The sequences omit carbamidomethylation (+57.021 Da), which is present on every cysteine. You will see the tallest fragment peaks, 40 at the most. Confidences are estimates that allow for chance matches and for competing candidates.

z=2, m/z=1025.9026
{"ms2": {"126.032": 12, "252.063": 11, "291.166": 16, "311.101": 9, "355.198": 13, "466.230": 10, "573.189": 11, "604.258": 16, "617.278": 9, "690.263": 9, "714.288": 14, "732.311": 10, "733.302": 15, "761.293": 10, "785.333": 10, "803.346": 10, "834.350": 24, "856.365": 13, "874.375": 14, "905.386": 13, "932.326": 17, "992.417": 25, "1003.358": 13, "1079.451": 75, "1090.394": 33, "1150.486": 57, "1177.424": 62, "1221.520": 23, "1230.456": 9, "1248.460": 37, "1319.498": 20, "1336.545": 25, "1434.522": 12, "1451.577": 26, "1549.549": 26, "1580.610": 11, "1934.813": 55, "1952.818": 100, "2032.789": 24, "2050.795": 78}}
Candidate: IGTTEDDAASSATEES(ph)DSGK
Certainty: 0.95
Modified residues: phosphorylation on S16; Mass error: +0.3 ppm; Intensity explained: 75%; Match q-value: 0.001; Order not fixed by the main ion series: I1-E5, T13-E15, S16-D17, S18-K20
Explained peaks:
  291.17 y3
  573.19 y5
  932.33 y8
  1003.36 y9
  1090.39 y10
  1177.42 y11
  1248.46 y12
  1319.50 y13
  1434.52 y14
  1549.55 y15
  617.28 b6
  732.31 b7
  803.35 b8
  874.38 b9
  604.26 y6-H3PO4
  733.30 y7-H3PO4
  834.35 y8-H3PO4
  905.39 y9-H3PO4
  992.42 y10-H3PO4
  1079.45 y11-H3PO4
  1150.49 y12-H3PO4
  1230.46 y12-H2O
  1221.52 y13-H3PO4
  1336.55 y14-H3PO4
  1451.58 y15-H3PO4
  1580.61 y16-H3PO4
  355.20 b4-H2O
  714.29 b7-H2O
  785.33 b8-H2O
  856.37 b9-H2O
  2050.80 prec

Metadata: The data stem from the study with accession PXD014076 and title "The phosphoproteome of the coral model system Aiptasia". Taxonomy: Exaiptasia diaphana. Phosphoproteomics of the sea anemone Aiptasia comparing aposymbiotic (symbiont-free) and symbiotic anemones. The enzyme used for digestion was trypsin. Fragments with a clear isotope pattern were recalculated as singly charged ions.